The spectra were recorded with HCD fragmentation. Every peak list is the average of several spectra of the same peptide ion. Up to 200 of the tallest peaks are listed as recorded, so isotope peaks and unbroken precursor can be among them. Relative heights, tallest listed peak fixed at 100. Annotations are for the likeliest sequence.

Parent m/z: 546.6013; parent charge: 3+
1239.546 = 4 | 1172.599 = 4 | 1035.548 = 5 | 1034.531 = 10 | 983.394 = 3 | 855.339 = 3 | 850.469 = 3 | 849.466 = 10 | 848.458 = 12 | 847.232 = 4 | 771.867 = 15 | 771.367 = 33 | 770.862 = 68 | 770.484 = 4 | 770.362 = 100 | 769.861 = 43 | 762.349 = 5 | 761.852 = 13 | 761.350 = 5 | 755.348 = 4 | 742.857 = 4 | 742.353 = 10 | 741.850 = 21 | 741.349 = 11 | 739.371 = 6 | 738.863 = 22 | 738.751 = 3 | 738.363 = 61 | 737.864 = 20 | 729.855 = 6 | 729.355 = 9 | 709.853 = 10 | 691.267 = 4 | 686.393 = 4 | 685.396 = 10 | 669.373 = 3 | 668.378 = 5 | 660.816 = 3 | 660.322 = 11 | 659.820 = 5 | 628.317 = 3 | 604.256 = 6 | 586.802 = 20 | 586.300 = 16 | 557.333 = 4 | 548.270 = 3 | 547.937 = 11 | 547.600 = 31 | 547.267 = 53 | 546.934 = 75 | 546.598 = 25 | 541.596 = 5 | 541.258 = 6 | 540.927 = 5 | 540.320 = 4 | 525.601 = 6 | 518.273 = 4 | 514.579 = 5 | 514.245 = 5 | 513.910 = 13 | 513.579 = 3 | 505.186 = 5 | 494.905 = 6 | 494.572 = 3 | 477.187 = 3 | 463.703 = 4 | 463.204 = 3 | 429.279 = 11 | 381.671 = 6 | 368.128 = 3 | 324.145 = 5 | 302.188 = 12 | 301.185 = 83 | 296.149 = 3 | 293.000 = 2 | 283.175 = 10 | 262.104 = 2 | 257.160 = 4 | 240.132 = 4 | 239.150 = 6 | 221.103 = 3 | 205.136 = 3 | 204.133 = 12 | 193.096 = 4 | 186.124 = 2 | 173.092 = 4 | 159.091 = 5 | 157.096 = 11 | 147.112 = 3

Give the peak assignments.
- 301.185: y3
- 769.861: y12²⁺
- 546.598: prec³⁺
- 586.802: y9²⁺ M+1
- 737.864: y12-CH4SO²⁺
- 586.300: y9²⁺
- 302.188: y3 M+1
- 204.133: y2
- 848.458: y7
- 157.096: b2
- 741.349: y11²⁺
- 429.279: y4
- 1034.531: y8
- 685.396: y6
- 283.175: y3-H2O
- 849.466: y7 M+1
- 541.258: prec-NH3³⁺ M+1
- 604.256: b5
- 159.091: imm. W
- 541.596: prec-NH3³⁺ M+2
- 1035.548: y8 M+1
- 761.350: y12-NH3²⁺
- 505.186: int(GYM[Oxidation]H)
- 540.927: prec-NH3³⁺
- 659.820: y10²⁺
- 324.145: int(HW)
- 557.333: y5
- 686.393: y6 M+1
- 257.160: int(QK)
- 296.149: int(HW-CO)
- 850.469: y7 M+2
- 147.112: y1
- 513.579: y12³⁺
- 494.572: y11³⁺
- 368.128: int(GYM[Oxidation])
- 205.136: y2 M+1
- 186.124: y2-H2O

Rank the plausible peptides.
1. VGYM[Oxidation]HWYQQKPGK	0.98